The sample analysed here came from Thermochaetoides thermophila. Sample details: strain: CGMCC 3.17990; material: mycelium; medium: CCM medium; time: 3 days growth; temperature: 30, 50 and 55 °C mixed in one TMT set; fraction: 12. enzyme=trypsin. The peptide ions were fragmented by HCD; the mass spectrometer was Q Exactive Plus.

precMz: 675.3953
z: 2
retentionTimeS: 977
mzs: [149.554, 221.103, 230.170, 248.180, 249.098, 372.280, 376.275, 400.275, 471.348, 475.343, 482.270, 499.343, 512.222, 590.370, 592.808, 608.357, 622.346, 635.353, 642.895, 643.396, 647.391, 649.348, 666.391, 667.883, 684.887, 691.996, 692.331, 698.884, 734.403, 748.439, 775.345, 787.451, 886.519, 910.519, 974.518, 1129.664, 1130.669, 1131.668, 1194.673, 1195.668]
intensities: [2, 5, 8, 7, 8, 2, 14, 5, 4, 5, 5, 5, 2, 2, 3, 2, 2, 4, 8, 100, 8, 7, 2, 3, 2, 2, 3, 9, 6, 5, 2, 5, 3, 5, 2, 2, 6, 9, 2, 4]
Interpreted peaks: 376.275 y1 | 590.370 y3 | 647.391 y4 | 400.275 b2 | 499.343 b3 | 974.518 b8 | 787.451 y6-CH4SO | 886.519 y7-CH4SO | 910.519 b8-CH4SO | 372.280 a2 | 471.348 a3 | 643.396 prec-CH4SO++ | 666.391 prec-H2O++ | 230.170 whole tag
Candidates:
1. [TMT6plex]-GLVGM[Oxidation]GVDK[TMT6plex] (very strong, 99%)
PTMs: a TMT 6/10/11-plex tag on the N-terminus, oxidation on M5 and a TMT 6/10/11-plex tag on K9
Formula: C53[13C]8H106N12[15N]2O17S
Explained intensity: 59%
Bonds covered: 5 of 8
From protein: nitric oxide dioxygenase (CTHT_0019520, G0S336)
Position in protein: 397-405
Taxon: Chaetomium thermophilum